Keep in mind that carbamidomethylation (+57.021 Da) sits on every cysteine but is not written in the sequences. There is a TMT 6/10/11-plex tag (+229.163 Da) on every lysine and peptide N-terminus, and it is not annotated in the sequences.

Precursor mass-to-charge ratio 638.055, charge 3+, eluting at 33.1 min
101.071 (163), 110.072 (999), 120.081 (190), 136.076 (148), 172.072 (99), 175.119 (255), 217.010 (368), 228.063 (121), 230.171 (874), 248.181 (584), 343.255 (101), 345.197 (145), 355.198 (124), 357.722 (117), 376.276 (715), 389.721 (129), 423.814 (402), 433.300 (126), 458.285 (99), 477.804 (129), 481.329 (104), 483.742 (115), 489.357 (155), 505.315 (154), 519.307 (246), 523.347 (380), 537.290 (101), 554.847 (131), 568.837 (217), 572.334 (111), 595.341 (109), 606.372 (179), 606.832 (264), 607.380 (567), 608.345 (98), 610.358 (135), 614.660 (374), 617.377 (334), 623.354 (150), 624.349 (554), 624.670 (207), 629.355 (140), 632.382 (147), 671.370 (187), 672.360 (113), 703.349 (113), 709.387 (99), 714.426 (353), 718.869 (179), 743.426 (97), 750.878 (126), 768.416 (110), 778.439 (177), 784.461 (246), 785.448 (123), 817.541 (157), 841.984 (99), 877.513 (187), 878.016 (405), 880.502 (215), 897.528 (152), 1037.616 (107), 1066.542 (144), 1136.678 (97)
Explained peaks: 376.276 = y1+, 423.814 = y3++, 481.329 = y4++, 345.197 = b1+, 458.285 = b2+, 595.341 = b3+, 709.387 = b4+, 355.198 = b4++, 1066.542 = b7+, 632.382 = precursor-NH3+++, 110.072 = imm(H), 230.171 = intact tag
Possible peptides: {"DIHNLEDIKK": "confident"}
Mods: only the fixed ones
Share of listed intensity explained: 28%
Backbone bonds with an ion: 7 of 9
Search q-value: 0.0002
Neutral mass: 1911.143 Da

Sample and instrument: The sample was prepared from Rattus norvegicus. Recorded for this sample: material: adenohypophysis; multiplexed conditions: negative control and GnRH (gonadorelin) treated. The digestion used trypsin. Acquisition details: instrument Q Exactive HF, fragmentation HCD.